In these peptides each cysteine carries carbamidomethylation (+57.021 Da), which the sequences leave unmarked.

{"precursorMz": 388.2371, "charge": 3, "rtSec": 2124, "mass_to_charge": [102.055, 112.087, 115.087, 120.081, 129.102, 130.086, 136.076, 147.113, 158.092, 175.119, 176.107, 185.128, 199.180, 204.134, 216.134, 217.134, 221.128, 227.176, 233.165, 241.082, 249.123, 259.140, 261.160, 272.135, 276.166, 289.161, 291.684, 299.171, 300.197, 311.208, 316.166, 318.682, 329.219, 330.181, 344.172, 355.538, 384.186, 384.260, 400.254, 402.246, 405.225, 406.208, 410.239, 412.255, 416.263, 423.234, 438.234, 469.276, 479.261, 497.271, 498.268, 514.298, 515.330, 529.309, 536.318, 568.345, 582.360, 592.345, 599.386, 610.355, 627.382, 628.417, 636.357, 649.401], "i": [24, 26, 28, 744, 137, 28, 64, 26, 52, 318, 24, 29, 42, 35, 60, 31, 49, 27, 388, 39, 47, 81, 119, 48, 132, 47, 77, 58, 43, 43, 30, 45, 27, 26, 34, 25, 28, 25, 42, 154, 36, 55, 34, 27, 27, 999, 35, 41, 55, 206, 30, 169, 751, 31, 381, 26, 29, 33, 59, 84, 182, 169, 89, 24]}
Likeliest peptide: SKLANILFTR (confidence 99%)
Mods: none; Monoisotopic mass: 1161.6870 Da; Precursor mass error: +2.1 ppm; Share of listed intensity explained: 66%; From protein: Retinol dehydrogenase 14 (RDH14, Q9HBH5); Location: 220-229; Measured neutral mass: 1161.689 Da; Stretches of unproven order: S1-K2
Fragment assignments: imm. R-NH3 112.087, imm. F 120.081, y1-NH3 158.092, y1 175.119, LA internal 185.128, IL-CO internal 199.180, b2 216.134, FT-CO internal 221.128, IL internal 227.176, LF-CO internal 233.165, FT internal 249.123, y2-NH3 259.140, LF internal 261.160, y2 276.166, LAN internal 299.171, b3-H2O 311.208, b3 329.219, b4 400.254, y3-H2O 405.225, y3-NH3 406.208, LANI internal 412.255, y3 423.234, b5-NH3 497.271, b5 514.298, y4 536.318, a6 599.386, b6-NH3 610.355, b6 627.382, y5 649.401

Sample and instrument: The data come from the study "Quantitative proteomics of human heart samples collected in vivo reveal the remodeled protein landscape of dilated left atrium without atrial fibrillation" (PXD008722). This one is from Homo sapiens. Conditions of this sample: material: right atrium biopsy; clinical group: mitral valve regurgitation; fraction: 6. The peptides result from digestion with trypsin. The mass spectrometer used was Q Exactive, with HCD as the fragmentation method.